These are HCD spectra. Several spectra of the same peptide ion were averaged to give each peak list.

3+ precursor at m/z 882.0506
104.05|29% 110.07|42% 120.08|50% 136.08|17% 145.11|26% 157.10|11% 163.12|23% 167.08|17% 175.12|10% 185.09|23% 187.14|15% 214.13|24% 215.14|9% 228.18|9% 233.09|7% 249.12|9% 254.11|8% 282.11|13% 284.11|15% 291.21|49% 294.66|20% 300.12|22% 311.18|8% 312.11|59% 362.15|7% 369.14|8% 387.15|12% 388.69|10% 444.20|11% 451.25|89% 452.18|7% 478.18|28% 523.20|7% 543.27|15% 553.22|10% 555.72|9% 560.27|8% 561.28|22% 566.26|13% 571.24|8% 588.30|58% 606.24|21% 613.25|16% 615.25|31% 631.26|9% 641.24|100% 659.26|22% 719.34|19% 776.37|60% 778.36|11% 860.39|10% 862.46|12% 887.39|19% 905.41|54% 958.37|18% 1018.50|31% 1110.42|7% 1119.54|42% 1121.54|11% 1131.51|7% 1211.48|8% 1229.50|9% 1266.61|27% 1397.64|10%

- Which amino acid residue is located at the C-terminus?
  It is lysine (K).

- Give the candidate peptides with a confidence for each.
  (itraq4)-S(ph)PSYPSDSTTMFTIEGMHC(cam)K(itraq4), very high, 99%

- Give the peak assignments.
  641.24 b4-H2O, 451.25 y2, 776.37 y5, 312.11 b1, 588.30 y3, 905.41 y6, 120.08 F immonium, 291.21 y1, 1119.54 y8, 110.07 H immonium, 1018.50 y7, 104.05 M immonium, 478.18 b3-H2O, 1266.61 y9, 145.11 cleaved tag, 185.09 internal PS, 300.12 internal PSD, 659.26 b4, 561.28 b4-H3PO4, 294.66 y3++, 719.34 y4, 887.39 y6-H2O, 958.37 b7, 136.08 Y immonium, 167.08 internal PS-H2O, 187.14 internal TI-CO, 284.11 a1, 282.11 internal PSD-H2O, 387.15 internal PSDS, 157.10 internal PS-CO, 778.36 y19+++, 444.20 y6-H2O++, 1397.64 y10, 860.39 b7-H3PO4, 388.69 y5++, 249.12 internal FT, 631.26 a4, 215.14 internal TI, 311.18 b2-H3PO4, 560.27 y8++, 233.09 internal TM